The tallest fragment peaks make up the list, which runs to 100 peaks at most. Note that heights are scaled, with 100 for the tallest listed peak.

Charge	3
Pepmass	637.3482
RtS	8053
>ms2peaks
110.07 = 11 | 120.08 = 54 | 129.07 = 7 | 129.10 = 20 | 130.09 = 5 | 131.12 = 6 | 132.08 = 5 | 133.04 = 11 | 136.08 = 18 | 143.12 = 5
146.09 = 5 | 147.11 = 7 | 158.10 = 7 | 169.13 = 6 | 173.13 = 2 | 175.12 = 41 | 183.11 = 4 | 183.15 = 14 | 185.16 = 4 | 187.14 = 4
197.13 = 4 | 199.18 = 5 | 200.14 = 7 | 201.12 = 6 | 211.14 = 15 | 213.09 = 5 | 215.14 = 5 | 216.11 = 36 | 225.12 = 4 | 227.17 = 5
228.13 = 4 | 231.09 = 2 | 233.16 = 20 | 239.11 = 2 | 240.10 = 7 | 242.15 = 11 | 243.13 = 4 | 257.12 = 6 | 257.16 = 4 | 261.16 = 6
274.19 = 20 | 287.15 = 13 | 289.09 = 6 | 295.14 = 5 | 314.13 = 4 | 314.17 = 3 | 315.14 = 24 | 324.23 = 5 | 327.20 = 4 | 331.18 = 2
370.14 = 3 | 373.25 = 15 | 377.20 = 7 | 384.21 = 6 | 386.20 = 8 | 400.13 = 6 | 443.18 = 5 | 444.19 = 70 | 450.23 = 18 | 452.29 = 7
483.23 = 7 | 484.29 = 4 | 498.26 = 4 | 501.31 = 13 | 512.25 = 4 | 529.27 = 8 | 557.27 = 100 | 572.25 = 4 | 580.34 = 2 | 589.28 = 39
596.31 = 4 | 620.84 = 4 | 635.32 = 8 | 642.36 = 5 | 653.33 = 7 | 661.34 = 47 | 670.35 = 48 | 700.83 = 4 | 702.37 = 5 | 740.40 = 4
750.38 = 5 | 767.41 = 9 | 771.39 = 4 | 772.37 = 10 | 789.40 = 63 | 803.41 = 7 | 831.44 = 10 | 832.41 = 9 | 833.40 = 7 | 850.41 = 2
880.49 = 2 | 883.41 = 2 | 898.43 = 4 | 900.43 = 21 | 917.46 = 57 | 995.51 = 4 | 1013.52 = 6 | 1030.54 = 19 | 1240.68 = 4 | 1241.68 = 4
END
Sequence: [+57.0215]-WAELLPLLQQC[+57.0215]QVVR, likely, 75%
Peaks accounted for: Imm-C(cam) = 133.04, y1 = 175.12, internal-LP-CO = 183.15, internal-LL-CO = 199.18, internal-QV-CO = 200.14, internal-LP = 211.14, internal-EL-CO = 215.14, a1 = 216.11, internal-EL-H2O = 225.12, internal-LL = 227.17, internal-QV = 228.13, internal-LQ = 242.15, internal-EL = 243.13, internal-QQ = 257.12, y2-NH3 = 257.16, y2 = 274.19, a2 = 287.15, internal-QC[+57.0215] = 289.09, internal-AEL = 314.17, b2 = 315.14, internal-LLP = 324.23, internal-QVV = 327.20, y5(2+) = 331.18, y3 = 373.25, b3 = 444.19, internal-PLLQ = 452.29, y4-NH3 = 484.29, y4 = 501.31, a4 = 529.27, b4 = 557.27, internal-PLLQQ = 580.34, y10(2+) = 620.84, a5 = 642.36, y5 = 661.34, b5 = 670.35, b6 = 767.41, y6-NH3 = 772.37, y6 = 789.40, b7 = 880.49, y7-NH3 = 900.43, y7 = 917.46, y8-NH3 = 1013.52, y8 = 1030.54, y10 = 1240.68, y10 isotope = 1241.68

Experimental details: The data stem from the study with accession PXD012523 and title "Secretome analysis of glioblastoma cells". Species: Homo sapiens. Sample conditions: strain: LN308 glioblastoma cell line; material: conditioned medium (secretome); medium: serum-free DMEM; extract: ethanol-precipitated proteins, tryptic digest. Digestion enzyme: trypsin. The instrument was Q Exactive, and the fragmentation method was HCD.